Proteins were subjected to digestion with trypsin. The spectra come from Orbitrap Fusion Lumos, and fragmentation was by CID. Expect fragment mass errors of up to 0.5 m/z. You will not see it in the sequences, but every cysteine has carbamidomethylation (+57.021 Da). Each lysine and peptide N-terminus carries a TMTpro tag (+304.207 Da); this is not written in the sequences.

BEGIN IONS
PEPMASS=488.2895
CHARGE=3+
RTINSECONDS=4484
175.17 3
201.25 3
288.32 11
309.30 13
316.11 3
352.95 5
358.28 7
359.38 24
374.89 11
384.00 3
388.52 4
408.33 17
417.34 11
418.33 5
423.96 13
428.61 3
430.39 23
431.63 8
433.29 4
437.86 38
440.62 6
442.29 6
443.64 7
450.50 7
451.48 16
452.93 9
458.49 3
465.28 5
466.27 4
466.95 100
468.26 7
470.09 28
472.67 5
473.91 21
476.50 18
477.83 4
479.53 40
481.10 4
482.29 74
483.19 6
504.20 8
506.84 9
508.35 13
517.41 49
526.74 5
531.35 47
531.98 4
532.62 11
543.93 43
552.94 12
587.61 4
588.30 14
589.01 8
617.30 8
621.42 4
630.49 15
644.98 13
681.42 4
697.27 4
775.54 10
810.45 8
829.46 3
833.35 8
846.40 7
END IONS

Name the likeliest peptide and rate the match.
* QALSEVTAALR [firm, 99%]

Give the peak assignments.
y1 at 175.17, y2 at 288.32, b3 2+ at 309.30, y3 at 359.38, b5-H2O 2+ at 408.33, b5 2+ at 417.34, y8 2+ at 423.96, y4 at 430.39, b1 at 433.29, b6 2+ at 466.95, a2 at 476.50, parent-H2O 3+ at 482.29, b7-H2O 2+ at 508.35, b7 2+ at 517.41, y5 at 531.35, b8-H2O 2+ at 543.93, b8 2+ at 552.94, b9 2+ at 588.30, y6 at 630.49, b10 2+ at 644.98

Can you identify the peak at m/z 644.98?
Ion: b10 2+. m/z: 644.98. Corresponds to the first 10 residues (QALSEVTAAL), charge 2+.

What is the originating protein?
Stromal interaction molecule 1 (STIM1, Q13586), residues 414 to 424.

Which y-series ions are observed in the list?
y1, y2, y3, y4, y5, y6 and y8.